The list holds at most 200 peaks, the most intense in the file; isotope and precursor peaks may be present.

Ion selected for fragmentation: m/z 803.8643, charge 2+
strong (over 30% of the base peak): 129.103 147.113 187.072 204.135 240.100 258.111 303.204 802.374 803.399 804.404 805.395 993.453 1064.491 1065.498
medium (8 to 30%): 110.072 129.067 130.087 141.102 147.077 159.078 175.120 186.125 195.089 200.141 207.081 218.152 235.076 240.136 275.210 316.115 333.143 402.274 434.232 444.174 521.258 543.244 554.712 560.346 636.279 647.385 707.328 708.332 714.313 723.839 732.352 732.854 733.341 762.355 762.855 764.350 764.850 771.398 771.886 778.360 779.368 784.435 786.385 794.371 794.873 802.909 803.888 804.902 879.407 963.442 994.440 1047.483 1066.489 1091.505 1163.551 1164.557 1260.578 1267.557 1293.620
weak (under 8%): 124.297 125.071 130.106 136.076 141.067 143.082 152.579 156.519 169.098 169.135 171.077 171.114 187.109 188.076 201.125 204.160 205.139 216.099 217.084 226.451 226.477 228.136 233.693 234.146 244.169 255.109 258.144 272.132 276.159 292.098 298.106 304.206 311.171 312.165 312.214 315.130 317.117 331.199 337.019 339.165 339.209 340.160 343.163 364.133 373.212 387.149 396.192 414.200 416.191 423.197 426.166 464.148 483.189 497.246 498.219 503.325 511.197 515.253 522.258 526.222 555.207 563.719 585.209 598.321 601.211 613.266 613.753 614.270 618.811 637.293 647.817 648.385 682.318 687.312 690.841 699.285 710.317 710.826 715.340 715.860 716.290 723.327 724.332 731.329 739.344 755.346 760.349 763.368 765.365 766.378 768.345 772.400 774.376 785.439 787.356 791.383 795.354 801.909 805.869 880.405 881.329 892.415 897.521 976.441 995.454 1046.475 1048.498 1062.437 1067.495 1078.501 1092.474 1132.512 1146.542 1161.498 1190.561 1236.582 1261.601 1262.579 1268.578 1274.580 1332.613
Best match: GEEQVANTAADSSEAK, very strong, 99%
Modifications: none; Formula: C63H103N19O30; Error: +1.4 ppm; Explained intensity: 30%; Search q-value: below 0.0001; Measured neutral mass: 1605.714 Da
Fragment assignments: 129.10 [y1-H2O], 130.09 [y1-NH3], 130.11 [y1-H2O iso1], 147.11 [y1], 159.08 [a2], 187.07 [b2], 188.08 [b2 iso1], 200.14 [y2-H2O], 201.13 [y2-NH3], 218.15 [y2], 258.11 [AAD internal], 298.11 [b3-H2O], 316.12 [b3], 317.12 [b3 iso1], 426.17 [b4-H2O], 434.23 [y4], 444.17 [b4], 521.26 [y5], 522.26 [y5 iso1], 526.22 [b5-NH3], 543.24 [b5], 636.28 [y6], 707.33 [y7], 708.33 [y7 iso1], 710.32 [b7-H2O], 760.35 [y8-H2O], 778.36 [y8], 779.37 [y8 iso1], 795.35 [parent-NH3^2], 879.41 [y9], 880.41 [y9 iso1], 993.45 [y10], 1046.48 [y11-H2O], 1064.49 [y11], 1065.50 [y11 iso1], 1146.54 [y12-NH3], 1163.55 [y12], 1164.56 [y12 iso1], 1274.58 [y13-NH3]

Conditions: Digest: trypsin. These are HCD spectra.